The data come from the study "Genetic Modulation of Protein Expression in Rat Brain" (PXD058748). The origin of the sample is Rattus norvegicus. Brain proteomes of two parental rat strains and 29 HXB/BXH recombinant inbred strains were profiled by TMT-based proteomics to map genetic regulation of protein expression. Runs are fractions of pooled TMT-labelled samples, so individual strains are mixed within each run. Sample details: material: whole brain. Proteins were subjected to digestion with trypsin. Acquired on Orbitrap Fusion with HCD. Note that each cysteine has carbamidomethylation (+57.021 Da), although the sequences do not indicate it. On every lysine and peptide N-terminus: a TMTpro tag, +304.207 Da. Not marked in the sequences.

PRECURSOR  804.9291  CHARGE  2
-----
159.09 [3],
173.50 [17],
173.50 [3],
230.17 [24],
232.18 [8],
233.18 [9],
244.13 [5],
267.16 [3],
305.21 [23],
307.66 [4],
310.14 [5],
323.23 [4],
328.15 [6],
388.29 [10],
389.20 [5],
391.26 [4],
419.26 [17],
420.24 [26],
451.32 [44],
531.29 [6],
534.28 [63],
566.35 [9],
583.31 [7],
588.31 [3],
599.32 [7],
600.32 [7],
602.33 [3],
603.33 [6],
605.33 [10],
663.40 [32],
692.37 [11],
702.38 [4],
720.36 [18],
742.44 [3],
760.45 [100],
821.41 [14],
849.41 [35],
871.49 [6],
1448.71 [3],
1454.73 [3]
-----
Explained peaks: y(1) 451.32, y(2) 566.35, y(3) 663.40, y(4) 760.45, b(1) 419.26, b(2) 534.28, b(3) 720.36, b(4) 849.41, y(4)-H2O 742.44, y(5)-H2O 871.49, a(1) 391.26, a(3) 692.37, a(4) 821.41, int PPD 310.14, Imm-W 159.09, tag ion 305.21
Best hit: NDWEPPDK
How sure: confident
PTMs: only the fixed ones; Formula: C60[13C]14H111N13[15N]4O22; Calculated mass: 1607.8441 Da; Precursor mass error: -0.3 ppm; Share of listed intensity explained: 68%; Backbone bonds with an ion: 7 of 7; Order taken from the database: none